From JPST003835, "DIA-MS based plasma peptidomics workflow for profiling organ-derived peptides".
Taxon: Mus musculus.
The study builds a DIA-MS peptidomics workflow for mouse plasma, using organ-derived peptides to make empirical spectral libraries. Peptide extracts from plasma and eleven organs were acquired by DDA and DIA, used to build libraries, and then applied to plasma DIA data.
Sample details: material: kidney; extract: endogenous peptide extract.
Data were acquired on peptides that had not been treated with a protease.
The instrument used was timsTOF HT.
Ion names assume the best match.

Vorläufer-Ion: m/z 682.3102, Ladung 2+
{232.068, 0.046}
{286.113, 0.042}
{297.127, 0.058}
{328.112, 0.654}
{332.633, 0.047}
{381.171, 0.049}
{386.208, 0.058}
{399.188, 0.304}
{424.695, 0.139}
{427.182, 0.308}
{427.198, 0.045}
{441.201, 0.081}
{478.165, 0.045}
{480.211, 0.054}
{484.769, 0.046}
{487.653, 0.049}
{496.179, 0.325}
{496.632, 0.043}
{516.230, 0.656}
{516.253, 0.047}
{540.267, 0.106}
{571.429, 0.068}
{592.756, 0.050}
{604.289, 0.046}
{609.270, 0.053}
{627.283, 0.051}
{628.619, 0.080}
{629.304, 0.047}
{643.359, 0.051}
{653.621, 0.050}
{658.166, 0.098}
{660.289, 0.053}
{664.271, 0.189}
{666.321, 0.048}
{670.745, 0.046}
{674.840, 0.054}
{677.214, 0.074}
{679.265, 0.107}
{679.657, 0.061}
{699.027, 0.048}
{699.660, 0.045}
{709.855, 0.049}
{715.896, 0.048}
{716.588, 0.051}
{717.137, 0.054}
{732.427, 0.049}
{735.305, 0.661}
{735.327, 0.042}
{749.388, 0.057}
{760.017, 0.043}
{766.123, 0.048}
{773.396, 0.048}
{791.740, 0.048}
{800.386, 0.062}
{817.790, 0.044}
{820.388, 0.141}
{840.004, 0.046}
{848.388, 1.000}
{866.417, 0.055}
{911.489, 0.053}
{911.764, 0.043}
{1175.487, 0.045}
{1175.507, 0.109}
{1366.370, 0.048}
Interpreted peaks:
y_5	516.230
y_6 +L	629.304
b_5	496.179
b_7 +PA	664.271
b_7²⁺	332.633
b_8 +A	735.305
b_9 +L	848.388
b_9²⁺	424.695
b_12 +PDD	1175.487
b_5-H2O	478.165
a_9	820.388
internal-PDD	328.112
internal-PDDV	427.182
Top hit: HGDADPAALPDDVA
Assignment confidence: highly likely
Molecular formula: C57H86N16O23
Error: +0.5 ppm
Bond coverage: 5 of 13
Source protein: Acyl-coenzyme A diphosphatase NUDT19 (Nudt19, P11930)
Protein positions: 91-104
Species: Mus musculus